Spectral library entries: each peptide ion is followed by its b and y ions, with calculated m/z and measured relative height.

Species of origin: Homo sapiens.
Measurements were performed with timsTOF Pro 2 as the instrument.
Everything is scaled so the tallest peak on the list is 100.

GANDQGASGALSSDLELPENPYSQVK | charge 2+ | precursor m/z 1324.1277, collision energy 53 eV
461.272/69.4 = y4, 614.253/83.5 = b7, 701.285/63.5 = b8, 721.388/83.5 = y6, 829.344/57.7 = b10, 835.431/61.2 = y7, 942.428/81.2 = b11, 1061.526/52.9 = y9
1116.492/51.8 = b13, 1174.610/62.4 = y10, 1231.519/97.7 = b14, 1416.737/100.0 = y12, 1586.729/24.7 = b17

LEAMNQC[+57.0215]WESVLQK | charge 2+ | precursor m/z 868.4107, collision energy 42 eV
243.134/71.5 = b2, 314.171/53.1 = b3, 388.255/100.0 = y3, 445.212/7.7 = b4, 487.324/40.8 = y4, 559.254/58.4 = b5, 574.356/57.7 = y5, 687.313/69.2 = b6
703.398/50.8 = y6, 847.344/29.2 = b7, 889.478/46.1 = y7, 1049.508/22.3 = y8, 1177.567/28.5 = y9, 1249.498/6.9 = b10, 1291.610/36.9 = y10

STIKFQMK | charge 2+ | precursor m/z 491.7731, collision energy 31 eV
278.153/25.1 = y2, 406.212/49.2 = y3, 430.266/33.5 = b4, 553.280/73.7 = y4, 577.334/38.0 = b5, 681.375/100.0 = y5, 705.393/50.3 = b6, 794.459/44.7 = y6
836.433/22.9 = b7, 895.507/31.3 = y7

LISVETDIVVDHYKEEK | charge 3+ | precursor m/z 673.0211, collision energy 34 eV
227.175/11.7 = b2, 314.207/22.7 = b3, 405.198/11.3 = y3, 413.276/12.5 = b4, 474.725/10.5 = y7²⁺, 524.259/14.2 = y8²⁺, 533.293/16.4 = y4, 573.793/18.7 = y9²⁺
630.335/13.4 = y10²⁺, 643.366/5.9 = b6, 687.849/18.1 = y11²⁺, 696.356/12.0 = y5, 738.372/9.1 = y12²⁺, 742.885/14.4 = b13²⁺, 758.393/10.8 = b7, 802.894/46.1 = y13²⁺
833.415/10.0 = y6, 852.428/32.1 = y14²⁺, 871.454/11.4 = b15²⁺, 895.944/100.0 = y15²⁺, 948.442/28.2 = y7, 952.486/20.4 = y16²⁺, 1047.510/13.0 = y8, 1146.579/17.4 = y9
1259.663/6.0 = y10, 1374.690/7.1 = y11, 1475.738/3.7 = y12

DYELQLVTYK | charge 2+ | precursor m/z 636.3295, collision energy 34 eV
279.098/23.6 = b2, 310.176/25.9 = y2, 408.140/20.5 = b3, 411.224/86.6 = y3, 510.292/59.5 = y4, 521.224/24.8 = b4, 623.376/100.0 = y5, 649.283/22.5 = b5
751.435/48.7 = y6, 762.367/14.5 = b6, 861.435/12.5 = b7, 864.519/39.6 = y7, 962.483/12.0 = b8, 993.562/65.8 = y8, 1156.625/10.3 = y9

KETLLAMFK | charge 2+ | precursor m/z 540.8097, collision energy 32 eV
294.181/79.0 = y2, 359.193/12.9 = b3, 425.222/57.4 = y3, 472.277/39.7 = b4, 496.259/38.7 = y4, 585.361/22.0 = b5, 609.343/45.0 = y5, 656.398/37.8 = b6
722.427/51.2 = y6, 787.438/67.9 = b7, 823.475/100.0 = y7, 934.507/37.3 = b8, 952.517/42.6 = y8

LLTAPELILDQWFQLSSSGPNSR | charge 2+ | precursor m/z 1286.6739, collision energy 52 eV
473.247/29.2 = y4, 530.268/53.3 = y5, 617.300/100.0 = y6, 625.356/70.8 = b6, 704.332/69.2 = y7, 738.440/60.8 = b7, 791.364/76.7 = y8, 851.524/55.0 = b8
904.448/92.5 = y9, 1032.507/67.5 = y10, 1079.635/27.5 = b10, 1179.575/58.3 = y11, 1207.693/70.0 = b11, 1365.655/18.3 = y12, 1393.773/79.2 = b12, 1493.713/50.8 = y13
1608.740/8.3 = y14

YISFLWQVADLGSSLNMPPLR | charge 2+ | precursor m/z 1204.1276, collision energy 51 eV
482.309/29.2 = y4, 613.349/56.6 = y5, 624.339/100.0 = b5, 727.392/44.3 = y6, 1014.540/41.5 = y9, 1071.562/17.9 = y10, 1184.646/67.9 = y11

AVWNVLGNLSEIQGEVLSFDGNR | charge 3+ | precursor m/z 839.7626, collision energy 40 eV
346.183/46.4 = y3, 454.235/47.2 = y8²⁺, 461.210/48.0 = y4, 471.235/73.2 = b4, 570.303/52.8 = b5, 608.279/75.6 = y5, 611.297/70.8 = y11²⁺, 667.839/18.1 = y12²⁺
683.388/33.1 = b6, 695.311/100.0 = y6, 732.360/48.0 = y13²⁺, 808.395/74.8 = y7, 854.452/26.8 = b8, 907.463/26.8 = y8, 967.536/44.1 = b9, 974.492/52.8 = y18²⁺
1036.506/44.1 = y9, 1093.527/24.4 = y10, 1183.611/49.6 = b11, 1221.586/7.1 = y11, 1296.695/30.7 = b12, 1334.670/22.0 = y12, 1610.817/45.7 = b15

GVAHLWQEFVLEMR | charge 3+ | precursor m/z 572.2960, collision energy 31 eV
306.159/13.5 = y2, 324.181/11.7 = y5²⁺, 365.193/26.8 = b4, 396.711/25.8 = b7²⁺, 435.202/25.5 = y3, 461.233/20.3 = b8²⁺, 478.277/44.5 = b5, 526.266/14.8 = y8²⁺
534.767/11.2 = b9²⁺, 548.286/80.0 = y4, 584.301/12.7 = b10²⁺, 647.354/100.0 = y5, 664.357/24.5 = b6, 779.895/10.0 = y12²⁺, 792.415/14.0 = b7, 794.423/36.0 = y6
829.430/7.7 = y13²⁺, 921.458/35.0 = b8, 923.466/32.8 = y7, 1068.526/21.8 = b9, 1167.595/15.5 = b10, 1237.603/1.5 = y9

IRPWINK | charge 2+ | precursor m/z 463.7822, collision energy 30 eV
261.156/35.7 = y2, 270.192/37.8 = b2, 374.240/53.0 = y3, 553.325/100.0 = b4, 560.319/37.8 = y4, 657.372/26.5 = y5, 666.409/50.3 = b5, 780.452/30.8 = b6
813.473/17.3 = y6